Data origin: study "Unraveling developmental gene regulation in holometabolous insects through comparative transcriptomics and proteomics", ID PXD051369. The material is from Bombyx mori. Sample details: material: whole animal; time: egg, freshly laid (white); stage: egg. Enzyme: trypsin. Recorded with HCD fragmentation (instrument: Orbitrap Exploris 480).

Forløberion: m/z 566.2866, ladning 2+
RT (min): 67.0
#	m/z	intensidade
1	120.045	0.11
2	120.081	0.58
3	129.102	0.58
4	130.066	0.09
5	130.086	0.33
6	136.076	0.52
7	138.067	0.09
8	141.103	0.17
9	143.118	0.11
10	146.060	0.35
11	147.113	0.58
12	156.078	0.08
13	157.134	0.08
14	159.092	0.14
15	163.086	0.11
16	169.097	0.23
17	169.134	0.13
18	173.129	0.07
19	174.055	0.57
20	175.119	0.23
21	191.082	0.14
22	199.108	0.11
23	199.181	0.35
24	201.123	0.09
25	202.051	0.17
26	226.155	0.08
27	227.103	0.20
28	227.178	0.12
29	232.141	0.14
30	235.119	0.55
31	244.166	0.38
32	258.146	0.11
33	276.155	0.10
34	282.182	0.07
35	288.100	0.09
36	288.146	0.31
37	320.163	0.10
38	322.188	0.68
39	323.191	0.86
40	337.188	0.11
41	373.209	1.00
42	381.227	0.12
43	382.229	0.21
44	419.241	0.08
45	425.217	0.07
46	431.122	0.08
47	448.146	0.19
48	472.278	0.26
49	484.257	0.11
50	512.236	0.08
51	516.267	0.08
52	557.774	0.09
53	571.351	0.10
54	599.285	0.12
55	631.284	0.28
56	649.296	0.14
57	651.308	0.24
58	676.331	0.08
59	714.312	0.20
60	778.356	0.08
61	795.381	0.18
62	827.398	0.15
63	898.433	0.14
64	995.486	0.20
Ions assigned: y1 +K 147.113 | y2 +E 276.155 | y3 +P 373.209 | y4 +V 472.278 | y5 +V 571.351 | b3 +W(diox)ND 448.146 | y1-H2O 129.102 | y1-NH3 130.086 | y2-H2O 258.146 | b3-NH3 431.122 | a1 191.082 | precursor-NH3^2 557.774 | immonium W 159.092
Proposed peptides:
- W(diox)NDLVVPEK | good
Elemental formula: C51H78N12O17
Error: -1.9 ppm
Explained intensity: 26%
Bond coverage: 6 of 8
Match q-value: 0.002
Residues whose order the peaks leave open: W1-D3